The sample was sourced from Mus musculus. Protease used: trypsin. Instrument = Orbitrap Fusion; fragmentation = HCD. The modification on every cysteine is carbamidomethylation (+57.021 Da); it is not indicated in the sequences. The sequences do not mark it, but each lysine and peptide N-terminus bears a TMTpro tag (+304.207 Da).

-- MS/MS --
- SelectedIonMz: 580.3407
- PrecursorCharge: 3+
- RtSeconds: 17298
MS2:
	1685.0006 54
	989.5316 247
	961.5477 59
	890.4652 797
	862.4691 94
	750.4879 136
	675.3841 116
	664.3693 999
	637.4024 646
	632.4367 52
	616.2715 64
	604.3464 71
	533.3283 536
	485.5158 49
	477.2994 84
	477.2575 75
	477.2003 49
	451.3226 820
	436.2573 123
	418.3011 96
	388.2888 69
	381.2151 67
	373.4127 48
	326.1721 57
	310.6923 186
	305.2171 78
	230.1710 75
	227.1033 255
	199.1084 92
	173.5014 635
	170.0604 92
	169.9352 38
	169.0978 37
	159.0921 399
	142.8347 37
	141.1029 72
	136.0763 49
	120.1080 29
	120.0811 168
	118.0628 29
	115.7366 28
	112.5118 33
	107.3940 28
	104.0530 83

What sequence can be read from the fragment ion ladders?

Precursor: m/z 580.3407; charge: 3+; neutral mass: 1738.000 Da.

y series (read from the C-terminus; start 19.018, water plus a proton):
y1 451.3226: +432.3048 = K(+304.21)
y2 637.4024: +186.0798 = W
y3 750.4879: +113.0855 = L/I
MH+ minus the last y ion: 988.52 = residues not identified by this step

b ladder, read from the N-terminal end, beginning with a proton (1.007):
b1 418.3011: +417.2938 = L/I with the terminal +304.21
b2 533.3283: +115.0272 = D
b3 664.3693: +131.0410 = M
b5 890.4652: +226.0959 = a gap, perhaps E + P
b6 989.5316: +99.0664 = V
Spacing between the final b ion and MH+ minus water: 731.47 = residues not identified by this step

Putting the steps together: LDM[226.0959]VLWK. This is not a full sequence. L is written for L/I.

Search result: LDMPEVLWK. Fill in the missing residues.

PE weighs 226.095, for the gap of 226.0959.
The peptide's calculated mass is 1737.998 Da.

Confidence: 99%
Fragment assignments:
451.32: y1 +K
637.40: y2 +W
750.49: y3 +L
418.30: b1 +L
533.33: b2 +D
664.37: b3 +M
890.47: b5 +PE
989.53: b6 +V
310.69: y2-17(2+)
862.47: a5
199.11: internal PE-28
227.10: internal PE
326.17: internal PEV
104.05: immonium M
159.09: immonium W
305.22: tag ion